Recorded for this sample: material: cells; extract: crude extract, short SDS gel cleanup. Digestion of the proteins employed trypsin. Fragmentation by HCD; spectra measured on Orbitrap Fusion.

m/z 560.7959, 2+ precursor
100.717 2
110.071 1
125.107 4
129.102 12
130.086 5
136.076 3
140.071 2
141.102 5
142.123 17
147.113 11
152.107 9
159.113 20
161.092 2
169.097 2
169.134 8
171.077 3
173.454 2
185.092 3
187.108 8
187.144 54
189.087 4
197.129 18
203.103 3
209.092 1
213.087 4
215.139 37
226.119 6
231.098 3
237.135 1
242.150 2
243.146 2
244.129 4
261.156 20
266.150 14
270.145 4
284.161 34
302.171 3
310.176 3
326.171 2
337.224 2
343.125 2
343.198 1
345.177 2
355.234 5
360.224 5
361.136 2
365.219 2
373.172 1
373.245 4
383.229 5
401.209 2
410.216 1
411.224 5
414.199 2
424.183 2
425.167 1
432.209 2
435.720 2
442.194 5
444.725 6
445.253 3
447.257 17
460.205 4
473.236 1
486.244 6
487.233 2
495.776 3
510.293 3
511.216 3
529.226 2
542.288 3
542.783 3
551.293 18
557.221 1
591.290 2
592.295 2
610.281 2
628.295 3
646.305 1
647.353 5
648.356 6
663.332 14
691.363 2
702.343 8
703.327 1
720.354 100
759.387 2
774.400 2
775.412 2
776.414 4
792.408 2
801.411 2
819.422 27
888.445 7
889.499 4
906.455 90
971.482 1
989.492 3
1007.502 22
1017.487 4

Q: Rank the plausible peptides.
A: LTSVGTDSVNK
Estimated probability: 0.99
Alternatives: n/a

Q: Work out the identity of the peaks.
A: 147.113 (y1); 261.156 (y2); 360.224 (y3); 447.257 (y4); 663.332 (y6); 720.354 (y7); 819.422 (y8); 410.216 (y8++); 906.455 (y9); 1007.502 (y10); 215.139 (b2); 302.171 (b3); 129.102 (y1-H2O); 130.086 (y1-NH3); 243.146 (y2-H2O); 244.129 (y2-NH3); 343.198 (y3-NH3); 646.305 (y6-NH3); 702.343 (y7-H2O); 703.327 (y7-NH3); 801.411 (y8-H2O); 401.209 (y8-H2O++); 888.445 (y9-H2O); 444.725 (y9-H2O++); 989.492 (y10-H2O); 197.129 (b2-H2O); 284.161 (b3-H2O); 383.229 (b4-H2O); 187.144 (a2); 159.113 (int. SV-CO); 161.092 (int. TS-CO); 169.097 (int. SV-H2O); 171.077 (int. TS-H2O); 187.108 (int. SV); 189.087 (int. TS); 345.177 (int. TSVG); 361.136 (int. GTDS); 373.172 (int. VGTD)

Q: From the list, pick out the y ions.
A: y1, y2, y3, y4, y6, y7, y8, y9 and y10.